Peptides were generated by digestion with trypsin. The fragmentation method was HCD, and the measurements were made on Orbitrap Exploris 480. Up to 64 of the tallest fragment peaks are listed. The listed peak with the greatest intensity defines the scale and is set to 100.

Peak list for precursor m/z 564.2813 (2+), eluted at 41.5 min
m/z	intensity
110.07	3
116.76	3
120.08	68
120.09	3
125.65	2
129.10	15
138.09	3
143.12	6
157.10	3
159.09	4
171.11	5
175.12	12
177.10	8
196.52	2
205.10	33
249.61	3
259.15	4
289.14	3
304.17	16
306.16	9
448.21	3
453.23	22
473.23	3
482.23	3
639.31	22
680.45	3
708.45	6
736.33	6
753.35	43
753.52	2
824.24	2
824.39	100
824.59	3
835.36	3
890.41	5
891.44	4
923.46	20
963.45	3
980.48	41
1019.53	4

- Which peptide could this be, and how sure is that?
  FGVANWFMR [99%]

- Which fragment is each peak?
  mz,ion
175.12,y1
306.16,y2
453.23,y3
639.31,y4
753.35,y5
824.39,y6
923.46,y7
980.48,y8
205.10,b2
304.17,b3
289.14,y2-NH3
736.33,y5-NH3
963.45,y8-NH3
482.23,y8-NH3²⁺
177.10,a2
129.10,internal GV-CO
143.12,internal VA-CO
157.10,internal GV
171.11,internal VA
120.08,imm(F)
159.09,imm(W)

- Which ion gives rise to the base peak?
  m/z 824.39, ion y6, the last 6 residues (ANWFMR), charge 1+.

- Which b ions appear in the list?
  b2 and b3.